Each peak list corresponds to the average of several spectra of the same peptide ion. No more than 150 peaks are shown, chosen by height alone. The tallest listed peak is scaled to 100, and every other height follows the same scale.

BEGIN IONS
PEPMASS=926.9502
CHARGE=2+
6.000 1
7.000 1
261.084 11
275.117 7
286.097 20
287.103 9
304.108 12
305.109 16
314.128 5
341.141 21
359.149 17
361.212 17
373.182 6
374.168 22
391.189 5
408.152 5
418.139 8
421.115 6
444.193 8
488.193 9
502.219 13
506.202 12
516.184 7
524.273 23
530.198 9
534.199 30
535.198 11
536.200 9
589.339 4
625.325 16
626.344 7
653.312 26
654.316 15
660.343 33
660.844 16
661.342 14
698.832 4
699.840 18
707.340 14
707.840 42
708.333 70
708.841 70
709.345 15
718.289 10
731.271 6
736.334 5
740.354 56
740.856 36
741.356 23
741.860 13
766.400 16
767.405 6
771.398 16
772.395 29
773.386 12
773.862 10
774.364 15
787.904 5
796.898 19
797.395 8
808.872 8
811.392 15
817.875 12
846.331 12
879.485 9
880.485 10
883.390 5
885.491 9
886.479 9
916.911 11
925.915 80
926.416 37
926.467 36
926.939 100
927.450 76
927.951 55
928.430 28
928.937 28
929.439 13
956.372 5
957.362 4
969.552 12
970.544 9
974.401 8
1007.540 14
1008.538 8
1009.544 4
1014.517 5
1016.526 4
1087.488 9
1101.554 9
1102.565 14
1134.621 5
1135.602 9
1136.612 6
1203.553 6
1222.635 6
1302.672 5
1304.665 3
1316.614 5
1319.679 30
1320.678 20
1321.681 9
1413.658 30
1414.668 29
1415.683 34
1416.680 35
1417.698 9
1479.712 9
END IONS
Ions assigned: y_3 (361.212) | y_4 (524.273) | y_5 (653.312) | y_6 (766.400) | y_7 (879.485) | y_8 (1007.540) | y_9 (1135.602) | y_10 (1222.635) | y_11 (1319.679) | y_11++ (660.343) | y_12 (1479.712) | y_12++ (740.354) | y_13++ (796.898) | b_2 (261.084) | b_3 (374.168) | b_4 (534.199) | b_6 (718.289) | b_7 (846.331) | b_8 (974.401) | b_9 (1087.488) | y_11-NH3 (1302.672) | y_13-H2O++ (787.904) | b_4-H2O (516.184) | b_8-H2O (956.372) | b_8-NH3 (957.362) | a_4 (506.202) | parent++ (926.939) | b_4 isotope (535.198) | y_5 isotope (654.316) | y_11++ isotope (660.844) | y_11++ 2nd isotope (661.342) | y_12++ isotope (740.856) | y_12++ 2nd isotope (741.356) | y_12++ 3rd isotope (741.860) | y_6 isotope (767.405) | y_13++ isotope (797.395) | y_7 isotope (880.485) | parent++ isotope (927.450) | parent++ 2nd isotope (927.951) | y_8 isotope (1008.538) | y_8 2nd isotope (1009.544) | y_9 isotope (1136.612) | y_11 isotope (1320.678) | y_11 2nd isotope (1321.681)
Potential peptides:
1. EMIC(+57.02)PSQQLLEYSVR: 99%
Molecular formula: C79H129N21O26S2; Calculated monoisotopic mass: 1851.8859 Da; Explained intensity: 45%; Order not shown by the fragments: E1-M2, S13-R15

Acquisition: The biological source of the sample is Zea mays. Ion dissociation was performed by CID.